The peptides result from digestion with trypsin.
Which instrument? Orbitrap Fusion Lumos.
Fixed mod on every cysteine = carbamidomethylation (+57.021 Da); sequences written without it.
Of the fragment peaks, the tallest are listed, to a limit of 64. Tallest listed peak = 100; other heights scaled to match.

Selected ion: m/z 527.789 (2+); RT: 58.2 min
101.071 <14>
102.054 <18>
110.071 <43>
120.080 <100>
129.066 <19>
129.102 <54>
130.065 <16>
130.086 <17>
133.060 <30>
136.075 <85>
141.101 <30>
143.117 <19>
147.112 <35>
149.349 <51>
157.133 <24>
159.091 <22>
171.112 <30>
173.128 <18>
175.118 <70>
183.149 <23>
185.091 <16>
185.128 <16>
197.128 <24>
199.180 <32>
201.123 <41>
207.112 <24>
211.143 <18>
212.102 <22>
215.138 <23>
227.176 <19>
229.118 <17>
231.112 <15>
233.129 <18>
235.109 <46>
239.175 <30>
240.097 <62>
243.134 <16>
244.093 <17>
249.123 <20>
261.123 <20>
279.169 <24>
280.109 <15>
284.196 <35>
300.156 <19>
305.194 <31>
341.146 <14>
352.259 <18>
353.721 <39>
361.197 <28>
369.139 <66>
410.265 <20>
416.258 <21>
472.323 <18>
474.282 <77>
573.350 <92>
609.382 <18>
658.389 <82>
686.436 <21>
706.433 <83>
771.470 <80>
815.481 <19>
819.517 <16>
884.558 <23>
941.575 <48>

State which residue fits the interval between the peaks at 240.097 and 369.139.
Gap of 129.042 observed, consistent with residue mass 129.043 for glutamate (E).

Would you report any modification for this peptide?
Yes, record cyclisation to pyroglutamate on the N-terminus.

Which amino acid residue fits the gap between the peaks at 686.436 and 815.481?
Measured gap 129.045 versus residue mass 129.043: a match to glutamate (E).

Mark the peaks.
175.118 y1 +R, 361.197 y2 +W, 474.282 y3 +L, 573.350 y4 +V, 686.436 y5 +I, 815.481 y6 +E, 240.097 b2 +[-17.0265]-QQ, 369.139 b3 +E, 212.102 a2, 341.146 a3, 101.071 imm(Q), 102.054 imm(E), 159.091 imm(W)

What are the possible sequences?
[-17.0265]-QQEIVLWR
Reliability: near certain, 99%
Alternative assignments: none

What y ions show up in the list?
y1, y2, y3, y4, y5 and y6.